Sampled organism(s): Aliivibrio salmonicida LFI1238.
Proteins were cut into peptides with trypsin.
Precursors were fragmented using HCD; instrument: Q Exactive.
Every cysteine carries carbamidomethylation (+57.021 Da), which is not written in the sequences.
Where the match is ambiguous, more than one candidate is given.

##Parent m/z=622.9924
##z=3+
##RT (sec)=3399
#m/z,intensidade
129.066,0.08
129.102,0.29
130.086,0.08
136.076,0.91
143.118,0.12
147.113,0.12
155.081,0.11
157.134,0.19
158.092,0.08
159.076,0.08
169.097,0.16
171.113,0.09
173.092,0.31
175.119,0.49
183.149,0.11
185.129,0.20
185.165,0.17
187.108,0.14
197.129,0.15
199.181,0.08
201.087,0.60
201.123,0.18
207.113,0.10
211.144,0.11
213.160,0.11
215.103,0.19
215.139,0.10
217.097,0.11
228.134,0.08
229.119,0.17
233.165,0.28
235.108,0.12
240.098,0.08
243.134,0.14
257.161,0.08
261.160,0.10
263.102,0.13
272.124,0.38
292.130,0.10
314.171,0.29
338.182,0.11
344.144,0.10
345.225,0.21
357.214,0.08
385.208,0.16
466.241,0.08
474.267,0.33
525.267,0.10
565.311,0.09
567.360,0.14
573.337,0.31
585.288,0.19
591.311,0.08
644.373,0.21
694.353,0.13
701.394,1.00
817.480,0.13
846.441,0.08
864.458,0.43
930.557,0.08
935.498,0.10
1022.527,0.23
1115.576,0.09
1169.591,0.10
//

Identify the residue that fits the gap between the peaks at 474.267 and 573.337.
The peaks are 99.070 apart, matching valine (V) with residue mass 99.068.

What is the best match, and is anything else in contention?
AEALAEIFSAYGAVEAVR [high]

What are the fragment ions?
175.119 y1+ | 345.225 y3+ | 474.267 y4+ | 573.337 y5+ | 644.373 y6+ | 701.394 y7+ | 864.458 y8+ | 935.498 y9+ | 1022.527 y10+ | 1169.591 y11+ | 201.087 b2+ | 272.124 b3+ | 385.208 b4+ | 585.288 b6+ | 158.092 y1-NH3+ | 257.161 y2-NH3+ | 846.441 y8-H2O+ | 173.092 a2+ | 357.214 a4+ | 129.066 int. GA | 143.118 int. AV-CO | 157.134 int. AL-CO | 159.076 int. SA | 171.113 int. AV | 185.129 int. AL | 201.123 int. VE-CO | 207.113 int. FS-CO | 215.139 int. EI-CO | 217.097 int. FS-H2O | 228.134 int. GAV | 229.119 int. VE | 233.165 int. IF-CO | 235.108 int. FS | 243.134 int. EI | 261.160 int. IF | 292.130 int. AYG | 314.171 int. EAL | 136.076 imm. Y

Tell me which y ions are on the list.
y1, y3, y4, y5, y6, y7, y8, y9, y10 and y11.

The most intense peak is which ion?
Peak m/z 701.394 -> y7+: the last 7 residues (GAVEAVR), charge 1+.

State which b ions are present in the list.
b2, b3, b4 and b6.